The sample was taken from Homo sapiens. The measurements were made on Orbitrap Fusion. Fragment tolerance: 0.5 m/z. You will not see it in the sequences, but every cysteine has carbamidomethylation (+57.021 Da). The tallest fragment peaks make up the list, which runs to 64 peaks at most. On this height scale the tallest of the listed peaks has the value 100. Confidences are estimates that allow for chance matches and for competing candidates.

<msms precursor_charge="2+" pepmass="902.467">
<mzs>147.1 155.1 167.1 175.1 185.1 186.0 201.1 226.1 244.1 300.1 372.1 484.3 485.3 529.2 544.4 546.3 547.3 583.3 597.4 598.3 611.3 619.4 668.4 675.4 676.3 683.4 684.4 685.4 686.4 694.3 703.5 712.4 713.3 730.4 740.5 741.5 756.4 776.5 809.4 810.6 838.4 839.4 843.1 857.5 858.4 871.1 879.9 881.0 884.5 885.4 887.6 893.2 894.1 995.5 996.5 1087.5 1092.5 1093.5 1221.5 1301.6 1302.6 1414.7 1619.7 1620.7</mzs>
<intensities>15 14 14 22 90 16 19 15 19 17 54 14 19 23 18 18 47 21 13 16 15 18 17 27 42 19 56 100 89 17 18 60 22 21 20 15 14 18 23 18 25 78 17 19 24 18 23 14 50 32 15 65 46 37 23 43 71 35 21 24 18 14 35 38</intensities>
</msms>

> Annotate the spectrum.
[(185.1, "y1"), (300.1, "y2"), (583.3, "y5"), (712.4, "y6"), (995.5, "y9"), (372.1, "b3"), (485.3, "b4"), (809.4, "b7"), (1092.5, "b10"), (1221.5, "b11"), (611.3, "b11(2+)"), (703.5, "b13(2+)"), (1619.7, "b15"), (167.1, "y1-18"), (1301.6, "y12-18"), (1414.7, "y13-18"), (776.5, "y14-18(2+)"), (694.3, "y6-18 or b13-18(2+)"), (893.2, "precursor-18(2+)"), (713.3, "y6+i"), (996.5, "y9+i"), (1093.5, "b10+i"), (1620.7, "b15+i")]

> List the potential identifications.
YAHLSAR[+10.0083]PADEIAVDR[+10.0083] 0.99

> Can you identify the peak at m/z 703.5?
It is b13(2+) at m/z 703.5: the first 13 residues (YAHLSARPADEIA), charge 2+.

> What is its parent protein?
Fascin (FSCN1, Q16658), residues 152 to 167.

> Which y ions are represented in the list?
y1, y2, y5, y6 and y9.

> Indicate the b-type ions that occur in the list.
b3, b4, b7, b10, b11, b13 and b15.